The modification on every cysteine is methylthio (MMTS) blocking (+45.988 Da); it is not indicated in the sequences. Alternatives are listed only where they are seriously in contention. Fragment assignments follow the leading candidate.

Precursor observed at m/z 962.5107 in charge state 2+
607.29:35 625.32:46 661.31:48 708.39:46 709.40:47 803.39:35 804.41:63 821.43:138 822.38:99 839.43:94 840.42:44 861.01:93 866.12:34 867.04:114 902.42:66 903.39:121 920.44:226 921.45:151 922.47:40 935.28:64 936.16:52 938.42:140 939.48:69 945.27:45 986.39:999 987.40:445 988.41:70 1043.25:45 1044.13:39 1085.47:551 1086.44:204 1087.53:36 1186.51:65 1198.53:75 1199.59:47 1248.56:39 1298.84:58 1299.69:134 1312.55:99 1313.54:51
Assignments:
- 661.31: y(6)
- 986.39: y(9)
- 1085.47: y(10)
- 1198.53: y(11)
- 1312.55: y(12)
- 839.43: b(7)
- 938.42: b(8)
- 821.43: b(7)-H2O
- 920.44: b(8)-H2O
- 840.42: b(7) isotope
- 921.45: b(8)-H2O isotope
- 939.48: b(8) isotope
- 987.40: y(9) isotope
- 1086.44: y(10) isotope
- 1199.59: y(11) isotope
- 1313.54: y(12) isotope
Likeliest peptide: TISFYNIVPDLNVDVSK, probability 90%
PTMs: none; Molecular formula: C88H138N20O28; Calculated monoisotopic mass: 1922.9989 Da; Explained intensity: 69%; Cleavages seen: 5 of 16; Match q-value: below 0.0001; Protein match: phosphoglucomutase (alpha-D-glucose-1,6-bisphosphate-dependent) (BEMITA_LOCUS8689, A0A7S5HG09)

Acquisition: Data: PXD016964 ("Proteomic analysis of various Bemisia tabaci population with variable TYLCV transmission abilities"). Sample from Bemisia tabaci. Experimental condition: material: whole adult insects; medium: cotton seedlings. Proteolytic enzyme: trypsin. Spectrometer: LTQ Orbitrap Velos. Fragment m/z values are accurate only to about 0.5.